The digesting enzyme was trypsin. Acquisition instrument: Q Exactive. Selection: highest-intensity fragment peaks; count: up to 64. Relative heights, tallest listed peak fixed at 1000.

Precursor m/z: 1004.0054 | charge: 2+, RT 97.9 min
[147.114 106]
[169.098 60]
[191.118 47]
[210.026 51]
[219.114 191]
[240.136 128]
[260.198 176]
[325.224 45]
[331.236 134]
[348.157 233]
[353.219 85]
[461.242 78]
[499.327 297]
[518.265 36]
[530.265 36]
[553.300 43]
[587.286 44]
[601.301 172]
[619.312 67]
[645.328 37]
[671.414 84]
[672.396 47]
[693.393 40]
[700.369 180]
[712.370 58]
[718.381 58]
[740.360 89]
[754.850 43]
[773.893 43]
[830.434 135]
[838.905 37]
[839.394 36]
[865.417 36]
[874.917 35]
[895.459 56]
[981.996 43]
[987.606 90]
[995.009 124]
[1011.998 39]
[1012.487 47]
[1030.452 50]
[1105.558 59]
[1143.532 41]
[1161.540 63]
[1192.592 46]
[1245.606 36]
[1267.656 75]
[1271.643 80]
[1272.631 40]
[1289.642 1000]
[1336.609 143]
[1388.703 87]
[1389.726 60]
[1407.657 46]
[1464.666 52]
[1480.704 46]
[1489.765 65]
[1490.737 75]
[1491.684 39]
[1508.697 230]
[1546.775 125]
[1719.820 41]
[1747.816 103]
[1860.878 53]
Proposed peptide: FAELGTVPSPEADATPAALK + a sodium ion in place of a proton (+21.982 Da) (site open)
Reliability: very likely
Assignments:
147.114: y1
260.198: y2
331.236: y3
499.327: y5
671.414: y7
1105.558: y11
1192.592: y12
1289.642: y13
645.328: y13^2
1388.703: y14
1489.765: y15
1546.775: y16
773.893: y16^2
830.434: y17^2
219.114: b2
348.157: b3
461.242: b4
518.265: b5
619.312: b6
718.381: b7
1336.609: b13
1407.657: b14
1508.697: b15
1747.816: b18
1271.643: y13-H2O
601.301: b6-H2O
700.369: b7-H2O
191.118: a2
1480.704: a15
1719.820: a18
995.009: p-H2O^2
169.098: internal PA
240.136: internal PAA
353.219: internal PAAL